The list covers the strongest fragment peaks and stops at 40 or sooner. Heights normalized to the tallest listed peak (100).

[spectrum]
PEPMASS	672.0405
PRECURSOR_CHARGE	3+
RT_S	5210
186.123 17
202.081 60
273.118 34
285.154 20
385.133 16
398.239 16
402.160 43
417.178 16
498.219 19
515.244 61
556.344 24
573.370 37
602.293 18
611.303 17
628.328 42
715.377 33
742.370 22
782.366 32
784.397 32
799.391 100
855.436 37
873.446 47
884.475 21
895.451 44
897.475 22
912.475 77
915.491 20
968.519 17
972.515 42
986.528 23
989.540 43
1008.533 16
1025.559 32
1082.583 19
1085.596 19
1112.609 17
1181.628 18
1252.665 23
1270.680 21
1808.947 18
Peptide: SNAELINGLIGMDLGKLSAV-(-0.98)
ID confidence: 99%
Formula: C87H152N24O28S; Calculated mass: 2013.0929 Da; Precursor error: +3.4 ppm; Intensity explained: 75%; Protein's organism: Caenorhabditis elegans; Observed mass: 2013.100 Da; Residues whose order the peaks leave open: S1-N2, M12-L14, G15-V20
Peak annotations: 799.391 (b8), 912.475 (b9), 515.244 (b5), 202.081 (b2), 895.451 (b9-NH3), 989.540 (y10), 402.160 (b4), 972.515 (y10-NH3), 628.328 (b6), 573.370 (y6), 273.118 (b3), 1025.559 (b10), 782.366 (b8-NH3), 556.344 (y6-NH3), 742.370 (b7), 884.475 (a9), 285.154 (int ING), 915.491 (y9-NH3), 498.219 (b5-NH3), 1082.583 (b11), 1085.596 (y11-NH3), 1808.947 (b18-H2O), 186.123 (int GK), 611.303 (b6-NH3), 1008.533 (b10-NH3), 385.133 (b4-NH3), 417.178 (int IGMD), 398.239 (int LING)

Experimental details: Source organism: Caenorhabditis elegans. No protease was added before measurement. Data acquired on Q Exactive.